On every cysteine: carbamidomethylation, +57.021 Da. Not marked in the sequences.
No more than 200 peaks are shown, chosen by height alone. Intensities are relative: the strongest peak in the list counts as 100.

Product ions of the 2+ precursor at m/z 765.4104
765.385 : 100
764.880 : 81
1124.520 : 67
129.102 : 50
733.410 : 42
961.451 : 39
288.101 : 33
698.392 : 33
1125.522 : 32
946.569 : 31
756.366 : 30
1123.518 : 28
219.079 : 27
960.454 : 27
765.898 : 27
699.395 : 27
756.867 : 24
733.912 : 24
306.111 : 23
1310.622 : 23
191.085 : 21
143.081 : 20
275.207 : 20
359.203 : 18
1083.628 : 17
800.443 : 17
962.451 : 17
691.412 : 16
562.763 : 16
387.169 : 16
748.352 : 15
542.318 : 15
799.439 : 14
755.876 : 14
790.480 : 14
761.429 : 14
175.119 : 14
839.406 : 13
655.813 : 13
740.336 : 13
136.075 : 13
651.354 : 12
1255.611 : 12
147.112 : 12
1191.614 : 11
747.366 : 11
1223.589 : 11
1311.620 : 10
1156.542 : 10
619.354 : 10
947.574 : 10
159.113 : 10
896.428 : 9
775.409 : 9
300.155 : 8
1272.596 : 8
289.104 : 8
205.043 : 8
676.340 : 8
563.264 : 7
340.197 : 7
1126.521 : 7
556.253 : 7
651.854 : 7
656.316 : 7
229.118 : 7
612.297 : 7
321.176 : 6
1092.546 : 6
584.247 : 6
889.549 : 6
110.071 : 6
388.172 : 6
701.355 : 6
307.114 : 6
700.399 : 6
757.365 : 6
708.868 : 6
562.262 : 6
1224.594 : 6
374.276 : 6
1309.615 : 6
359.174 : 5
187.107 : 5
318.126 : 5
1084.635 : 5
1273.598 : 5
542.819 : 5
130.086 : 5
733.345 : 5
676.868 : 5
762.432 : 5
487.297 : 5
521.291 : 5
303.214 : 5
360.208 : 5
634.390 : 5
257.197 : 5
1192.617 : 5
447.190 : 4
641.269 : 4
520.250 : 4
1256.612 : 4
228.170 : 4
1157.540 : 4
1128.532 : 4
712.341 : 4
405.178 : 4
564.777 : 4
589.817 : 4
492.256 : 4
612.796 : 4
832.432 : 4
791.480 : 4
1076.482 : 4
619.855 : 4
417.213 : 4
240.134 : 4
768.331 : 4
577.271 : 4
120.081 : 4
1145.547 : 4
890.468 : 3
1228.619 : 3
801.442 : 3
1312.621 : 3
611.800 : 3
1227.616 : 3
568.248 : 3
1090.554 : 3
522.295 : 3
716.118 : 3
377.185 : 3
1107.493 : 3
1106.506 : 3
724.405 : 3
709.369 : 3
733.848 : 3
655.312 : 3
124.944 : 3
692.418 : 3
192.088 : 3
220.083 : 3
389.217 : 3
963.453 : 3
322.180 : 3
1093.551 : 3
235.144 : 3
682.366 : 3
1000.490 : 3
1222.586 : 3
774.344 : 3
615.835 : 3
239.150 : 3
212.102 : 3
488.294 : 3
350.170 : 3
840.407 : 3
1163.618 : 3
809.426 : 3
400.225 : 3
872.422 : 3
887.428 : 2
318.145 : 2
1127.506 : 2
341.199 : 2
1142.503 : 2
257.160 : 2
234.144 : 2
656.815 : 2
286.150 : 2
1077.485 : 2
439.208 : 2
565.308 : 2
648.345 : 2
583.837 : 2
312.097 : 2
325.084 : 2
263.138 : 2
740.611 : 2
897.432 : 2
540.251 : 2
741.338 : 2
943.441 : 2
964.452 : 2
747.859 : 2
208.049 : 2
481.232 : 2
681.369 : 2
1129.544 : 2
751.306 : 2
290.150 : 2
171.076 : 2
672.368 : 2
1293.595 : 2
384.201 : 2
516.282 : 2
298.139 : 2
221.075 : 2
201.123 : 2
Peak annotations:
* 147.112 = y(1) +K
* 275.207 = y(2) +K
* 374.276 = y(3) +V
* 634.390 = y(5) +PY
* 691.412 = y(6) +G
* 790.480 = y(7) +V
* 889.549 = y(8) +V
* 946.569 = y(9) +G
* 1083.628 = y(10) +H
* 542.318 = y(10)^2
* 615.835 = y(11)^2 +M(+15.99)
* 651.354 = y(12)^2 +A
* 708.868 = y(13)^2 +D
* 229.118 = b(2) +ID
* 300.155 = b(3) +A
* 447.190 = b(4) +M(+15.99)
* 584.247 = b(5) +H
* 641.269 = b(6) +G
* 740.336 = b(7) +V
* 839.406 = b(8) +V
* 896.428 = b(9) +G
* 1156.542 = b(11) +PY
* 1255.611 = b(12) +V
* 129.102 = y(1)-H2O
* 130.086 = y(1)-NH3
* 257.197 = y(2)-H2O
* 583.837 = y(11)-CH4SO^2
* 619.354 = y(12)-CH4SO^2
* 676.868 = y(13)-CH4SO^2
* 520.250 = b(5)-CH4SO
* 577.271 = b(6)-CH4SO
* 676.340 = b(7)-CH4SO
* 775.409 = b(8)-CH4SO
* 832.432 = b(9)-CH4SO
* 1092.546 = b(11)-CH4SO
* 1191.614 = b(12)-CH4SO
* 201.123 = a(2)
* 556.253 = a(5)
* 712.341 = a(7)
* 1227.616 = a(12)
* 733.410 = precursor-CH4SO^2
* 318.145 = int GPY
* 417.213 = int VGPY
* 110.071 = imm H
* 136.075 = imm Y
* 542.819 = y(10)^2 M+1
* 619.855 = y(12)-CH4SO^2 M+1
* 651.854 = y(12)^2 M+1
* 692.418 = y(6) M+1
* 709.369 = y(13)^2 M+1
* 733.912 = precursor-CH4SO^2 M+1
* 741.338 = b(7) M+1
* 791.480 = y(7) M+1
* 840.407 = b(8) M+1
* 897.432 = b(9) M+1
* 947.574 = y(9) M+1
* 1084.635 = y(10) M+1
* 1093.551 = b(11)-CH4SO M+1
* 1157.540 = b(11) M+1
* 1192.617 = b(12)-CH4SO M+1
* 1228.619 = a(12) M+1
* 1256.612 = b(12) M+1
Possible identities:
  IDAM(+15.99)HGVVGPYVKK | 0.99
Chemical formula: C69H112N18O19S | Monoisotopic mass: 1528.8072 Da | Backbone bonds with an ion: 12 of 13 | Protein match: Phosphoglucomutase-1 (PGM1, P36871) | Location: 222-235 | Taxon: Homo sapiens | Residues the ladder does not order: P10-Y11

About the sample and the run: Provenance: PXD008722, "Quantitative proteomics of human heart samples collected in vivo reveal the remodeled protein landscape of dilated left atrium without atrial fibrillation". organism=Homo sapiens. Sample conditions: material: right atrium biopsy; clinical group: mitral valve regurgitation; fraction: 4. Digestion: trypsin. Instrument used: Q Exactive. Fragmentation used: HCD.